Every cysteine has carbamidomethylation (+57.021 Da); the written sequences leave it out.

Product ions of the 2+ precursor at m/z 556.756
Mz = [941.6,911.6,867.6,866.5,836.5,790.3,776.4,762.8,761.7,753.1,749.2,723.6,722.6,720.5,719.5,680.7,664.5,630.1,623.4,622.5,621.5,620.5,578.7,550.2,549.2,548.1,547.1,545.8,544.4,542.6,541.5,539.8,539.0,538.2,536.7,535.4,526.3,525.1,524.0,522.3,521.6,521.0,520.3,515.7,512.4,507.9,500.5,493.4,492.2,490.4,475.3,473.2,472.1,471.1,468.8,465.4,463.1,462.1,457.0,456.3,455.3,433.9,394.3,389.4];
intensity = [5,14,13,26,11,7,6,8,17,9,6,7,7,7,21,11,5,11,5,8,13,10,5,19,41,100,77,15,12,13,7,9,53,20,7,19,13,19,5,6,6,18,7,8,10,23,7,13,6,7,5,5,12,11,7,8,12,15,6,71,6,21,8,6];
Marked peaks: b3 (394.3); y8^2 (433.9); a4 (465.4); b4-H2O (475.3); b4 (493.4); prec-H2O^2 (548.1); y6 (620.5); y7 (719.5); y7+i (720.5); y8 (866.5); y8+i (867.6)
Call: FVM[Oxidation]VASDDGR
Confidence in the match: 98%
Also possible: n/a
PTMs: oxidation on M3; Bond coverage: 3 of 9; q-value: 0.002; Precursor neutral mass: 1111.497 Da; Order not shown by the fragments: F1-V2, A5-R10

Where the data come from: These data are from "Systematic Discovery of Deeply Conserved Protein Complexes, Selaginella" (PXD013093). Organism(s): Selaginella moellendorffii. The sample: run type: fraction series; material: green tissue; extract: native protein extract, size exclusion chromatography; fraction: SEC fraction 30. The peptides result from digestion with trypsin. Instrument of acquisition: Orbitrap Fusion Lumos. Low-resolution MS/MS; allow 0.5 m/z on fragment masses.